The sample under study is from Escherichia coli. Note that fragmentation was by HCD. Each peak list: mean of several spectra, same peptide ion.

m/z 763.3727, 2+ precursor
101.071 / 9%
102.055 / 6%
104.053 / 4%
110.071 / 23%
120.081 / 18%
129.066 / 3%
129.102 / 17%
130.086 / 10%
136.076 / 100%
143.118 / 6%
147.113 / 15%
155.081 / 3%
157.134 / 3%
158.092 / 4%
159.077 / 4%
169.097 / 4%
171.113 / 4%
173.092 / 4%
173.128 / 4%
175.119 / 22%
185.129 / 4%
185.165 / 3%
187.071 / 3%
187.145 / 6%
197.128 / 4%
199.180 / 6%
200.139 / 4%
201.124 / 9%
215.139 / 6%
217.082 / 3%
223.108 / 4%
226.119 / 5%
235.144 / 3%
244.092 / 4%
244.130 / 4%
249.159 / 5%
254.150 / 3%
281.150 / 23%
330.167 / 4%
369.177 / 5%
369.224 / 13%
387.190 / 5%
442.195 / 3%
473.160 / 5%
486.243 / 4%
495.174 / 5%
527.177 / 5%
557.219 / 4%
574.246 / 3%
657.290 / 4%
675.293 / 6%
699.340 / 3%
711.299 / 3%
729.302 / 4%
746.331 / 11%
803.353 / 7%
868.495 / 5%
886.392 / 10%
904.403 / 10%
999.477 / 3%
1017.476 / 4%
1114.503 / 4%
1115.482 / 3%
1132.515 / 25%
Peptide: KDDTNTAGTIDIYV, firm, 99%
Elemental formula: C65H104N16O26
Calculated monoisotopic mass: 1524.7308 Da
Bond coverage: 9 of 13
Residues the ladder does not order: K1-D2, D3-N5, Y13-V14
Fragment ions: 136.076 imm Y, 1132.515 b11, 281.150 y2, 746.331 b7, 886.392 b9-H2O, 904.403 b9, 101.071 internal AG-CO, 803.353 b8, 675.293 b6, 215.139 internal TI, 187.145 internal TI-CO, 226.119 b2-H2O, 387.190 internal GTID, 557.219 b5-NH3, 1114.503 b11-H2O, 197.128 internal TI-H2O, 159.077 internal GT, 173.092 internal TA, 330.167 internal TID, 1017.476 b10, 729.302 b7-NH3, 657.290 b6-H2O, 244.130 b2, 155.081 internal TA-H2O, 217.082 internal DT, 574.246 b5, 129.066 internal AG, 1115.482 b11-NH3, 442.195 b4-H2O, 999.477 b10-H2O